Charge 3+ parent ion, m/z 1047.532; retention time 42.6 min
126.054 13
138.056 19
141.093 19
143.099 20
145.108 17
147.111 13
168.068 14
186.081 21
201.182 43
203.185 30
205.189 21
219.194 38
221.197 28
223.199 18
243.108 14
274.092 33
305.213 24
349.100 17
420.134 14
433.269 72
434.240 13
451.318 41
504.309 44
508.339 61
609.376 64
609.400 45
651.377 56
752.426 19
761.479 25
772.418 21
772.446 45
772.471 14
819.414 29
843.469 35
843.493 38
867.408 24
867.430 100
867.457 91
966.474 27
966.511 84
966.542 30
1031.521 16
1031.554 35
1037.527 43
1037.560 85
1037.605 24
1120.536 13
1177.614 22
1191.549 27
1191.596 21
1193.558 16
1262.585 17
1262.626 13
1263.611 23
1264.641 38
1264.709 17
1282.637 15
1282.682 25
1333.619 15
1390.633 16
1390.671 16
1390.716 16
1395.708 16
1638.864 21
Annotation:
internal GQG	243.108
whole tag	305.213
internal C(cam)GM	349.100
b1	433.269
y1	451.318
b2	504.309
y2	508.339
y3	609.376
b3	651.377
b4	752.426
y4	772.446
y5	843.493
b5	867.457
b6	966.511
y7	1031.554
b7	1037.560
b9-H2O	1177.614
y8	1191.596
y9	1262.626
b10-H2O	1264.641
b10	1282.637
y11	1390.671
Peptide call: (itraq8)-QAFTDVATGSLGQGLGAAC(cam)GMAYTGK(itraq8) 0.99
Mods: an iTRAQ 8-plex tag on the N-terminus, carbamidomethylation on C19 and an iTRAQ 8-plex tag on K26; Molecular formula: C121[13C]14H218N36[15N]2O43S2; Bonds covered: 17 of 25; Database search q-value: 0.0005; Source protein: Transketolase (TKT, A0ABI7YVR3); Species: Felis catus; Measured neutral mass: 3139.574 Da; Order taken from the database: T8-S10, L11-L15, G16-A17, G20-M21

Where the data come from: Sample: Felis catus. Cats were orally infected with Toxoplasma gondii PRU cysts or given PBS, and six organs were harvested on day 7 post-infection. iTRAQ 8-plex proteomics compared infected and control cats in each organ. The sample: time: 7 days post-infection. Digestion protease: trypsin. Measured on TripleTOF 5600.